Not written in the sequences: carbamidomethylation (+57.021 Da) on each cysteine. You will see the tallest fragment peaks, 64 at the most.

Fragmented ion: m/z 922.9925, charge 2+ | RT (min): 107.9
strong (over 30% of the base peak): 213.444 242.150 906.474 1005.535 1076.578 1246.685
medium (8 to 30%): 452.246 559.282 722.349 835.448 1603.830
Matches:
1. QLLDEGLAVALYPEGTR 90%
Formula: C82H133N21O27
Precursor mass error: +1.3 ppm
Stretches of unproven order: Q1-L2, L3-E5, G6-L7, A10-L11, P13-R17
Peak identities:
559.28,y5
722.35,y6
906.47,y8
1005.54,y9
1076.58,y10
1246.69,y12
1603.83,y15
242.15,b2
452.25,b4-18

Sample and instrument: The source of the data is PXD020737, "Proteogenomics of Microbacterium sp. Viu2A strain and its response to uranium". Sample source (organism): Microbacterium sp. Conditions of this sample: strain: Viu2A. Proteins were proteolysed with trypsin. Acquisition was done on Q Exactive HF.